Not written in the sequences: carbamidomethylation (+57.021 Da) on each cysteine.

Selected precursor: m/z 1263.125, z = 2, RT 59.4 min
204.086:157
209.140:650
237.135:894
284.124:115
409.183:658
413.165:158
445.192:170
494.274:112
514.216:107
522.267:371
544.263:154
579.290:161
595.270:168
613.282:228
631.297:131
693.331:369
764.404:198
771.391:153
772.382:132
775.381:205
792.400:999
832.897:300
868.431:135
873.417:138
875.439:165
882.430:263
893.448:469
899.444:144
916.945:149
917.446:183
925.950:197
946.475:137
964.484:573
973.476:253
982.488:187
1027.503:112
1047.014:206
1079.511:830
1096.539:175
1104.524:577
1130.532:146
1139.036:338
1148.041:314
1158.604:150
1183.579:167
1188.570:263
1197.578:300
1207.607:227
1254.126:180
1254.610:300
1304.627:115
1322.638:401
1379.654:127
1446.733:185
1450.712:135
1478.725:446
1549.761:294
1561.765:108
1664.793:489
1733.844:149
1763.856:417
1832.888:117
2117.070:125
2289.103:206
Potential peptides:
1) HVGDLGNVTADKDGVADVSIEDSVI, high, 99%
PTMs: none
Share of listed intensity explained: 83%
Cleavages seen: 22 of 24
Protein: Superoxide dismutase [Cu-Zn] (SOD1, P00441)
Residues: 81-105
Observed mass: 2524.235 Da
Annotation:
792.400,b8
237.135,b2
1079.511,b11
409.183,b4
209.140,a2
1104.524,b22++
964.484,b10
1664.793,b17
893.448,b9
1478.725,b15
1763.856,b18
1322.638,b13
522.267,b5
693.331,b7
1139.036,b23-H2O++
1148.041,b23++
1254.610,p-NH3++
832.897,b17++
1197.578,b24++
1549.761,b16
882.430,b18++
1188.570,b24-H2O++
973.476,b20-H2O++
1207.607,b12
2289.103,y23
1047.014,b21++
775.381,b16++
764.404,a8
925.950,b19++
982.488,b20++
1446.733,y14
1254.126,p-H2O++
445.192,SIED internal
875.439,b9-H2O
579.290,b6
544.263,y5-H2O
1733.844,y17
946.475,b10-H2O
772.382,y15-H2O++
1379.654,b14
2117.070,y21
1304.627,b13-H2O
494.274,a5
1561.765,y15

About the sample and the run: Species sampled: Homo sapiens. Sample conditions: material: healthy skin; clinical group: healthy volunteer. Proteolysis: trypsin. The peptide ions were fragmented by HCD; the mass spectrometer was Q Exactive.